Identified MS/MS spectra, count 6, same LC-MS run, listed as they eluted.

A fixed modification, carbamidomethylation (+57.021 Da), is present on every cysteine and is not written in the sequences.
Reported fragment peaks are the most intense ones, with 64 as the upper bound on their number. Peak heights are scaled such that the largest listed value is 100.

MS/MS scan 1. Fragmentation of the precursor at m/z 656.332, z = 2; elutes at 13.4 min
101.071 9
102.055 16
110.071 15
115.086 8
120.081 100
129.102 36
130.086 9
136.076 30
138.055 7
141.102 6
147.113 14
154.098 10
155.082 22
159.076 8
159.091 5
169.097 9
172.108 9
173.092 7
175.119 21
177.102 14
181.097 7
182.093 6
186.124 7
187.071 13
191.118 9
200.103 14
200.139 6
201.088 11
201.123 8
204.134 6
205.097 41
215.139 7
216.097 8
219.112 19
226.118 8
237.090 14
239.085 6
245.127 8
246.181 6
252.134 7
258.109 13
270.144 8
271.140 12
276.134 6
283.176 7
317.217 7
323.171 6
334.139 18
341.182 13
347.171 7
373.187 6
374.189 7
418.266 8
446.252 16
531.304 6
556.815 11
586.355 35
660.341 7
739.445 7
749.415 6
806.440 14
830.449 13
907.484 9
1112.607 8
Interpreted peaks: 120.081 = imm(F); 205.097 = b2; 129.102 = y1-H2O; 586.355 = y6; 136.076 = imm(Y); 334.139 = b3; 102.055 = imm(E); 177.102 = a2; 147.113 = y1; 806.440 = y8; 258.109 = int. GEA; 341.182 = int. PATA; 907.484 = y9; 130.086 = y1-NH3; 418.266 = y4; 270.144 = int. PAT; 317.217 = y3; 252.134 = int. PAT-H2O; 749.415 = y7; 246.181 = y2
Best hit: FGEATGYPATAVK
Reliability: very high
Other possibilities: none found

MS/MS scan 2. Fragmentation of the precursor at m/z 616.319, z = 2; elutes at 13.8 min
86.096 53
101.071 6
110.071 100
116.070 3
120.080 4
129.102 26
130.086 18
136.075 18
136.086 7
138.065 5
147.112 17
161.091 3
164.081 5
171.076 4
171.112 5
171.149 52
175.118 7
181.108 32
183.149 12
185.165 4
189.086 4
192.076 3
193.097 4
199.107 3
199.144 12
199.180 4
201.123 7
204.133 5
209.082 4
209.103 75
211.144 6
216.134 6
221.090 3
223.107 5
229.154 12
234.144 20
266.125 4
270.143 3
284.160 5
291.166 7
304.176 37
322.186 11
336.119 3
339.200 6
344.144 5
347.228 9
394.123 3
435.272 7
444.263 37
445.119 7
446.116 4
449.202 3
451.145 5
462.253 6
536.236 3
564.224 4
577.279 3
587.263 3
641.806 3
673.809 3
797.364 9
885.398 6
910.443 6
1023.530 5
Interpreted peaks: 110.071 = imm(H); 209.103 = b2; 86.096 = imm(L/I); 304.176 = b3-H2O; 181.108 = a2; 129.102 = y1-H2O; 234.144 = y2; 136.075 = imm(Y); 130.086 = y1-NH3; 147.112 = y1; 322.186 = b3; 347.228 = y3; 797.364 = y7; 435.272 = b4; 201.123 = int. LS; 216.134 = y2-H2O; 462.253 = y4; 910.443 = y8; 885.398 = b8; 1023.530 = y9; 344.144 = int. DDL; 451.145 = int. GYDD; 171.112 = int. IG; 193.097 = int. GY-CO; 221.090 = int. GY; 394.123 = int. YDD; 336.119 = int. GYD; 449.202 = int. IGYD; 577.279 = y5
Best hit: HALIGYDDLSK
Reliability: very high
Other possibilities: none found

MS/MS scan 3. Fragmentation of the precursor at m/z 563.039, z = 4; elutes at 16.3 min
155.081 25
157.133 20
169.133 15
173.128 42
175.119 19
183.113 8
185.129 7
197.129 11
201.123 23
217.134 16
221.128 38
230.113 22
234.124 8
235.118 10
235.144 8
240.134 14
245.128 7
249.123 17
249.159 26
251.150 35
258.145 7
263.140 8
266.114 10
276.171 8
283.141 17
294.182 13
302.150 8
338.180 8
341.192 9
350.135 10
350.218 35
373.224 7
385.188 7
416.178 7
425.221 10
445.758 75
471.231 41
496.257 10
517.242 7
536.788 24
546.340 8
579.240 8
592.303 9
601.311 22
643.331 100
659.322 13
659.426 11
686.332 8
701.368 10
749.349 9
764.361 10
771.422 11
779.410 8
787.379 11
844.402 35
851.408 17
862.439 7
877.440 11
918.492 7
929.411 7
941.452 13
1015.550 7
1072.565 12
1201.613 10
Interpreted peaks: 643.331 = y5; 536.788 = y9++; 230.113 = b2; 601.311 = y10++; 175.119 = y1; 283.141 = b3-H2O; 240.134 = int. GVT-H2O; 1072.565 = y9; 771.422 = y6; 1201.613 = y10; 350.135 = int. ADY; 701.368 = y12++; 749.349 = b7; 592.303 = y10-H2O++; 302.150 = int. GPF; 338.180 = y2; 579.240 = b5; 779.410 = y14++; 918.492 = y7; 416.178 = b4; 373.224 = int. PFK; 1015.550 = y8; 258.145 = int. GVT
Best hit: TQADYIGVTVEGPFKPHAYR
Reliability: very high
Other possibilities: none found
Apparently also in the isolation window: LHVPVLVNEDMVGHK [z=3] - 251.150 = b2; 341.192 = y3; 350.218 = b3; 546.340 = b5; 659.426 = b6; 686.332 = y6; 929.411 = y8

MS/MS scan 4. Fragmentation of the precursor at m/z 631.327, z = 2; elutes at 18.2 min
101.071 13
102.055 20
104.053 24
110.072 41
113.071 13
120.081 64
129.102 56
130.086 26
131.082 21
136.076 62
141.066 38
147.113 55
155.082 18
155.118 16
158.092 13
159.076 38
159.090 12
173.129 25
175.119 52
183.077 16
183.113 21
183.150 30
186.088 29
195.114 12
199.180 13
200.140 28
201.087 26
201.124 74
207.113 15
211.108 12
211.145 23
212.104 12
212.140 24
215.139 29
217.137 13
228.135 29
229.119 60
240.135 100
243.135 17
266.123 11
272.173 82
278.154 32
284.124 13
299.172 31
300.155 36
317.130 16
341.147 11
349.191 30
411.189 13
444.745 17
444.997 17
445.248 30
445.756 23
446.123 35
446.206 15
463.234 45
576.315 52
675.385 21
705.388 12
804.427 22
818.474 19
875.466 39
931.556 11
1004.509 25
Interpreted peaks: 240.135 = b3-H2O; 129.102 = y1-H2O; 147.113 = y1; 576.315 = y5; 463.234 = y4; 875.466 = y8; 159.076 = b2; 141.066 = b2-H2O; 300.155 = int. VEA; 278.154 = y2; 299.172 = int. LNA; 349.191 = y3; 130.086 = y1-NH3; 1004.509 = y9; 104.053 = imm(M); 804.427 = y7; 131.082 = a2; 675.385 = y6; 102.055 = imm(E); 317.130 = int. NAM; 446.206 = y4-NH3
Best hit: GTVEAEVLNAMK
Reliability: very high
Other possibilities: none found

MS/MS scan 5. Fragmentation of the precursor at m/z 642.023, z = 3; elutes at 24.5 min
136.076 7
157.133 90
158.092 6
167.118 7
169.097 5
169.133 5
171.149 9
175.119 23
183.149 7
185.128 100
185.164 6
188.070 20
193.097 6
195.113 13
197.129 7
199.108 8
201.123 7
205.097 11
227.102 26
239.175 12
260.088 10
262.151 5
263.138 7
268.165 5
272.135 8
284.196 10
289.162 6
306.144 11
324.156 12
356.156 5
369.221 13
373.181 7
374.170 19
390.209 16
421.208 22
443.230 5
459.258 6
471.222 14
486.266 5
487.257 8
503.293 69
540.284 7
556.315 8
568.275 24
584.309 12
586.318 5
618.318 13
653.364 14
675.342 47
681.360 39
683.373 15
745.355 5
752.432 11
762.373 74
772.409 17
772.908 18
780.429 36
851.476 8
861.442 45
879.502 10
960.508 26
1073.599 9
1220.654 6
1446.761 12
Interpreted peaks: 185.128 = b2; 157.133 = a2; 762.373 = y7; 503.293 = y4; 675.342 = y6; 861.442 = y8; 681.360 = int. PPPEFI; 960.508 = y9; 227.102 = int. PE; 568.275 = int. PPPEF; 175.119 = y1; 421.208 = int. PPPE; 374.170 = int. PEF; 772.908 = y14++ M+1; 772.409 = y14++; 390.209 = y3; 683.373 = int. PPEFIV; 471.222 = int. PPEF; 618.318 = y5; 195.113 = int. PP; 584.309 = int. PPEFI; 324.156 = int. PPE; 1446.761 = y13; 306.144 = int. PPE-H2O; 284.196 = b3; 260.088 = int. SGD; 1073.599 = y10; 272.135 = y2-NH3; 487.257 = int. PEFI; 199.108 = int. PE-CO; 373.181 = y3-NH3; 197.129 = int. VP; 167.118 = b2-H2O; 1220.654 = y11; 158.092 = y1-NH3; 289.162 = y2; 169.133 = int. VP-CO; 486.266 = y4-NH3
Best hit: ALVPPPEFIVVSGDLTNR
Reliability: very high
Other possibilities: none found

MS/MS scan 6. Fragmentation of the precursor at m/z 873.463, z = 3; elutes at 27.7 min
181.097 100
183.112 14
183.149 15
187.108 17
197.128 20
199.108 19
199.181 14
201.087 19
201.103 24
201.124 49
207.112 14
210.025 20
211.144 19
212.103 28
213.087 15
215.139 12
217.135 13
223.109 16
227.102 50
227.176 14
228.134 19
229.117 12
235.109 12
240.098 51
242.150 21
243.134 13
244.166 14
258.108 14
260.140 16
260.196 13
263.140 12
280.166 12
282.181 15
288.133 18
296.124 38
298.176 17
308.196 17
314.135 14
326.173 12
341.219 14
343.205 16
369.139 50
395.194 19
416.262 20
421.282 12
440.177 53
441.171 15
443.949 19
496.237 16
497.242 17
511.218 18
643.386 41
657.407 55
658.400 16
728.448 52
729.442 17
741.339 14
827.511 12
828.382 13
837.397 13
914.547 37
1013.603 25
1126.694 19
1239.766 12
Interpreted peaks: 657.407 = y7; 440.177 = b4; 728.448 = y8; 240.098 = b2; 369.139 = b3; 914.547 = y10; 212.103 = a2; 1013.603 = y11; 242.150 = int. AGI; 416.262 = y4; 228.134 = int. VAG; 1126.694 = y12; 511.218 = b5; 298.176 = int. SPL; 341.219 = int. VAGI; 827.511 = y9; 1239.766 = y13; 280.166 = int. SPL-H2O
Best hit: [Gln->pyro-Glu]-QQEAAQDSPLEQALLVSVAGIAAGLR
Reliability: high
Other possibilities: none found

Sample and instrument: The digestion used trypsin. For these measurements the instrument was Q Exactive and fragmentation was done by HCD.